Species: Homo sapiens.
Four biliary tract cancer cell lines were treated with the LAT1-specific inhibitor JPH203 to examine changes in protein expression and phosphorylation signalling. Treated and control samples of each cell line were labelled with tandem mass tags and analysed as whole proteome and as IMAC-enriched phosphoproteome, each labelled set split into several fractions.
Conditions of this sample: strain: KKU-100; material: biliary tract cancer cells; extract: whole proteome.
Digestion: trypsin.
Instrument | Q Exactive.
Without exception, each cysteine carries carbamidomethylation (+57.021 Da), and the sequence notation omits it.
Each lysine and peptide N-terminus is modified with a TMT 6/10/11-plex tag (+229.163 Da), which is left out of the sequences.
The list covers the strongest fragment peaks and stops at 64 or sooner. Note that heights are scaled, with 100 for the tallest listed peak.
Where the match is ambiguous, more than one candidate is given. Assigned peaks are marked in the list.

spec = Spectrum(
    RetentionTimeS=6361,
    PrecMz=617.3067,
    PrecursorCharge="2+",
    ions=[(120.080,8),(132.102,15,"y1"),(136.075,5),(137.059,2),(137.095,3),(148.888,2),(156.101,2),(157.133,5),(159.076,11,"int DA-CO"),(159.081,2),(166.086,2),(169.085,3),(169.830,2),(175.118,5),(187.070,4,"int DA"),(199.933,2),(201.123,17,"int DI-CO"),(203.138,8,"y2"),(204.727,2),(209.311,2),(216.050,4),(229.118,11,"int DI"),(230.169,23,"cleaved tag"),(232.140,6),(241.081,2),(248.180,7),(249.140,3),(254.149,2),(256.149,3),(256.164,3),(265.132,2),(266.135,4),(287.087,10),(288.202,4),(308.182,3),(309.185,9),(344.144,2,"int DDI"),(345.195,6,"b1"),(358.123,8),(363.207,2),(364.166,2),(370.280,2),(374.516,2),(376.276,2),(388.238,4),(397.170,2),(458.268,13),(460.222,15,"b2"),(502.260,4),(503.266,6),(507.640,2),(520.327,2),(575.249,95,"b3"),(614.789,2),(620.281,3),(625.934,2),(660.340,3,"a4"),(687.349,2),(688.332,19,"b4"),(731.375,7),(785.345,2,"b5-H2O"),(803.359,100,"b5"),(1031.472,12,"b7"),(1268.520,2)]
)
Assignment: DDDIDIDAI, firm
Modifications: only the fixed ones
Share of listed intensity explained: 65%
Taxon: Homo sapiens